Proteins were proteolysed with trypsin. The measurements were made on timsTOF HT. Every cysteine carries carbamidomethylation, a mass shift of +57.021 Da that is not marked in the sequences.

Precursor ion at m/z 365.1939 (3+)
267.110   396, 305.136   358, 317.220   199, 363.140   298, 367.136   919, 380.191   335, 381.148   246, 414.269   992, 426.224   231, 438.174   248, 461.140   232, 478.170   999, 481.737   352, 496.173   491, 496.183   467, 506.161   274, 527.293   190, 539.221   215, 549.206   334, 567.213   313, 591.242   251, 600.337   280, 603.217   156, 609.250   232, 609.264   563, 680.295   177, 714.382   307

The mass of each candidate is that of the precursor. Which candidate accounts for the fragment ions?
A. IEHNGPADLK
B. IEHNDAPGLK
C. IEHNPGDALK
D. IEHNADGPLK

The answer is B, IEHNDAPGLK. b and y ions matched to peaks: 4 for A, 9 for B, 4 for C and 6 for D.

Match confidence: almost certain
Fragment ions: 267.110 -> EH internal | 305.136 -> b5(2+) | 317.220 -> y3 | 367.136 -> HND internal | 380.191 -> b3 | 414.269 -> y4 | 426.224 -> y8(2+) | 438.174 -> HNDA internal | 481.737 -> y9-H2O(2+) | 496.183 -> EHND internal | 600.337 -> y6 | 609.264 -> b5 | 680.295 -> b6 | 714.382 -> y7